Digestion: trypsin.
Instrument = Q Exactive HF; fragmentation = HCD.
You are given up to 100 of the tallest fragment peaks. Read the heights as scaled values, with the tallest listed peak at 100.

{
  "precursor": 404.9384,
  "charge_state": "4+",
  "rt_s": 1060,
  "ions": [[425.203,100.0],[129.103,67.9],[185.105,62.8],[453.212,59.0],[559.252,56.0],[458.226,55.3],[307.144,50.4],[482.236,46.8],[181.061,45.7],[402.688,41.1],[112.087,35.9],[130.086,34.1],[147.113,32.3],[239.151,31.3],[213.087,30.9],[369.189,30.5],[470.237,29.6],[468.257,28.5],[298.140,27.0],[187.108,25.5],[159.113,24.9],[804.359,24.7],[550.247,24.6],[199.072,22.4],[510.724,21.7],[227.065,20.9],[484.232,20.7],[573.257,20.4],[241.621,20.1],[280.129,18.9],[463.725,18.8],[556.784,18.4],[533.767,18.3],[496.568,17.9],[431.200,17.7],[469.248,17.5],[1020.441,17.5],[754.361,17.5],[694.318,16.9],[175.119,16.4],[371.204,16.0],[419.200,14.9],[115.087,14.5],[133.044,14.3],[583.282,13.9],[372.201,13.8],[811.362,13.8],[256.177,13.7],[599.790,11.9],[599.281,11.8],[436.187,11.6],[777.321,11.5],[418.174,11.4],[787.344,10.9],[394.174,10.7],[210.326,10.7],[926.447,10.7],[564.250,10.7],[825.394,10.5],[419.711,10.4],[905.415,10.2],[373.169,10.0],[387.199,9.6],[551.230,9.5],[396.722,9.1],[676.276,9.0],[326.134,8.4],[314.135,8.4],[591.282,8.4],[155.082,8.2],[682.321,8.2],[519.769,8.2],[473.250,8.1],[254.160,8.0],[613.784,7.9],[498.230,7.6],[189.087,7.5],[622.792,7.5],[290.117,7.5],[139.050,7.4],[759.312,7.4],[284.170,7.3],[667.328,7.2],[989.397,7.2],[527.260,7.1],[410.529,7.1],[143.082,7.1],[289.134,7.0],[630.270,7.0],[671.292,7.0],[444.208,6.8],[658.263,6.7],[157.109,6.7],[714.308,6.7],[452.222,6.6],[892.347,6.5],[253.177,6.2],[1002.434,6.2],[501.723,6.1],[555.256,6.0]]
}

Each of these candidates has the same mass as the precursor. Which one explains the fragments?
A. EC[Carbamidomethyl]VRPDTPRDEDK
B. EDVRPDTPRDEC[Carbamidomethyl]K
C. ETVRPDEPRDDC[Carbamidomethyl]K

B
b and y ions with a match: 3 for A, 16 for B and 3 for C.

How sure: secure, 99%
Assignments:
| m/z | ion |
|---|---|
| 425.203 | y10 3+ |
| 129.103 | y1-H2O |
| 453.212 | y7 2+ |
| 559.252 | y9 2+ |
| 458.226 | y11 3+ |
| 307.144 | y2 |
| 482.236 | b4-H2O |
| 402.688 | y6 2+ |
| 112.087 | R-NH3 immonium |
| 130.086 | y1-NH3 |
| 147.113 | y1 |
| 213.087 | int PD |
| 369.189 | int RPD |
| 470.237 | int RPDT |
| 468.257 | int DVRP |
| 804.359 | y6 |
| 550.247 | y9-H2O 2+ |
| 510.724 | y8 2+ |
| 227.065 | b2-H2O |
| 241.621 | b4-H2O 2+ |
| 533.767 | b9 2+ |
| 496.568 | y12 3+ |
| 1020.441 | y8 |
| 694.318 | b6-H2O |
| 371.204 | int DVR |
| 133.044 | C(cam) immonium |
| 256.177 | int VR |
| 436.187 | y3 |
| 418.174 | y3-H2O |
| 787.344 | y6-NH3 |
| 394.174 | y6-NH3 2+ |
| 905.415 | y7 |
| 373.169 | y9 3+ |
| 326.134 | b3-H2O |
| 314.135 | int PDT |
| 591.282 | b10 2+ |
| 254.160 | int RP |
| 498.230 | int PRDE |
| 290.117 | y2-NH3 |
| 289.134 | y2-H2O |
| 444.208 | y7-H2O 2+ |
| 658.263 | int PRDEC[Carbamidomethyl] |
| 1002.434 | y8-H2O |
| 501.723 | y8-H2O 2+ |